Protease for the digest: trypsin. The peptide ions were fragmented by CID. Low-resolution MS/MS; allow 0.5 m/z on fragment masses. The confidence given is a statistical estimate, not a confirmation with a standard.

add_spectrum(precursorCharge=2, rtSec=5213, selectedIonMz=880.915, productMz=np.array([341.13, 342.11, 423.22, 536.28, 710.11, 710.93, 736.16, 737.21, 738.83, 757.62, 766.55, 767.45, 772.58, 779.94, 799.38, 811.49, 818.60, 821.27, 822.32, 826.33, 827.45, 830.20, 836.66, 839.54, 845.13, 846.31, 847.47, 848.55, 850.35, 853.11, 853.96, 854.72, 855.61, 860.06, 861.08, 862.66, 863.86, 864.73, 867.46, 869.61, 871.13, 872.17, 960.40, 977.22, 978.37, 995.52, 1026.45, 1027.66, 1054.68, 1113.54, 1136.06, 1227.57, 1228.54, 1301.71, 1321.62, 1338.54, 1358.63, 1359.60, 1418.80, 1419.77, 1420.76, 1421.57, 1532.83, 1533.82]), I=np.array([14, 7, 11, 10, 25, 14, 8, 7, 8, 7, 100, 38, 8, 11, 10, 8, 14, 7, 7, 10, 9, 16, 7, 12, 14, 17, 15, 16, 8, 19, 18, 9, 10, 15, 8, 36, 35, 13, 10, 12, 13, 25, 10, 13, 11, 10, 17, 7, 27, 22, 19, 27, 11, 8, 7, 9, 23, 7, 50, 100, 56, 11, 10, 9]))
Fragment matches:
| m/z | ion |
|---|---|
| 423.22 | y3 +FEK |
| 536.28 | y4 +I |
| 766.55 | y6 +N(deam)D |
| 1026.45 | y8 +FI |
| 1113.54 | y9 +S |
| 1227.57 | y10 +N |
| 1358.63 | y11 +M |
| 779.94 | y13^2+ +SI |
| 995.52 | b9 |
| 1338.54 | b12 +N(deam)DI |
| 1321.62 | b12-17 |
| 872.17 | parent-18^2+ |
| 767.45 | y6 isotope |
| 1228.54 | y10 isotope |
| 1359.60 | y11 isotope |
Hits:
1. AMSIMNSFIN(deam)DIFEK - 95%
Modifications: deamidation on N10
Order not shown by the fragments: A1-M2, S3-I4, F8-I9, N10-D11, F13-K15